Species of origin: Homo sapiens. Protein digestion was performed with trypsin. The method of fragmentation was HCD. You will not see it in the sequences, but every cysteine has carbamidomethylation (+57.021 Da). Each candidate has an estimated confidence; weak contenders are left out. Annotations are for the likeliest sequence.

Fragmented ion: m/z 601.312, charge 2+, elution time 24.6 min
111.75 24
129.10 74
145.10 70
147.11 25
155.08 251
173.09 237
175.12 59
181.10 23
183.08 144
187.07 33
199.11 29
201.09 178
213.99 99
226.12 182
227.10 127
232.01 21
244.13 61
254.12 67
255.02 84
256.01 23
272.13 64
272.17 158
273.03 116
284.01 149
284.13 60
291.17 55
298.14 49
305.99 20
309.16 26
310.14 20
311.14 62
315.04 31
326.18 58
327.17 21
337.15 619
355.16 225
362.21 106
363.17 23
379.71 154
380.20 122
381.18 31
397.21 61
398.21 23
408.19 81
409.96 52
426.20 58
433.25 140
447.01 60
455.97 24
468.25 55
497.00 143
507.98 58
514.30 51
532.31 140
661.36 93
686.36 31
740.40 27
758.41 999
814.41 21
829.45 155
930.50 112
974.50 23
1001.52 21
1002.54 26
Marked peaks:
147.11,y(1) +K
291.17,y(3) +GS
362.21,y(4) +A
433.25,y(5) +A
532.31,y(6) +V
661.36,y(7) +E
758.41,y(8) +P
379.71,y(8)²⁺
829.45,y(9) +A
930.50,y(10) +T
201.09,b(2) +EA
272.13,b(3) +A
129.10,y(1)-H2O
514.30,y(6)-H2O
740.40,y(8)-H2O
183.08,b(2)-H2O
254.12,b(3)-H2O
355.16,b(4)-H2O
426.20,b(5)-H2O
173.09,a(2)
244.13,a(3)
199.11,PE-CO internal
227.10,PE internal
298.14,APE internal
326.18,PEV internal
397.21,APEV internal
468.25,PEVAA internal
Top candidate: EAATAPEVAAGSK, 0.99
Modified residues: none; Chemical formula: C50H84N14O20; Theoretical neutral mass: 1200.5986 Da; Explained intensity: 55%; Bonds covered: 10 of 12; From protein: Myosin-binding protein H-like (MYBPHL, A2RUH7); Taxon: Homo sapiens; Neutral mass: 1200.609 Da; Residues whose order the peaks leave open: E1-A2, G11-S12